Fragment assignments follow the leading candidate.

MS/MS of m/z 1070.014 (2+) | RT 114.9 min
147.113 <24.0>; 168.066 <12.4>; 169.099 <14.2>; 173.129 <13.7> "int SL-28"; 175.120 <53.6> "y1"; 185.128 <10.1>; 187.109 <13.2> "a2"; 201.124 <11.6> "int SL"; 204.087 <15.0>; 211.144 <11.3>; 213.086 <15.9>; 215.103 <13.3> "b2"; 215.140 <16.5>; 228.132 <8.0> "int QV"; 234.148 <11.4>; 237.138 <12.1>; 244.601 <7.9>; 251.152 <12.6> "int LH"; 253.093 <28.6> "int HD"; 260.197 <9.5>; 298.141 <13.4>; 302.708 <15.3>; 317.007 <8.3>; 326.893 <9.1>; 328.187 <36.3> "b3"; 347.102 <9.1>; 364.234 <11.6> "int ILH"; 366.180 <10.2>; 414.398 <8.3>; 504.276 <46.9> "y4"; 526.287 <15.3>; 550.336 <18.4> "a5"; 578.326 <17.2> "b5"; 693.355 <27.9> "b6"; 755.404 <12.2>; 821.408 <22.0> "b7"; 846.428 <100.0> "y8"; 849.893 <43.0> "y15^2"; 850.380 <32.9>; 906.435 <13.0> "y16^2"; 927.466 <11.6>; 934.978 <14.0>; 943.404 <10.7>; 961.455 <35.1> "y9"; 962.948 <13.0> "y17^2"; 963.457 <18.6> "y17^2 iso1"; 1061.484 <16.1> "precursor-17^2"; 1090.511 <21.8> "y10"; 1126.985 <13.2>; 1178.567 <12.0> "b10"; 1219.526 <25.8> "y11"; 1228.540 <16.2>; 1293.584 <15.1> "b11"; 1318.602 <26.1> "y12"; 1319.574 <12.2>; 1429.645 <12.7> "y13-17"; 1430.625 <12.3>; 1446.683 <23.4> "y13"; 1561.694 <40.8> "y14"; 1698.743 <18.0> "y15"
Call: VDILHDQVEEN(+0.98)GGLDSLER, probability 99%
Explained intensity: 67%
Bonds covered: 12 of 18
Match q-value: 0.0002
Order taken from the database: V1-D2, G12-D15, S16-E18

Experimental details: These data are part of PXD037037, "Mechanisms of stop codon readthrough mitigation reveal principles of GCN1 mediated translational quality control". Species in the dataset: Caenorhabditis elegans and Homo sapiens. The digesting enzyme was trypsin. Tandem mass spectra were obtained on Q Exactive HF by means of HCD fragmentation.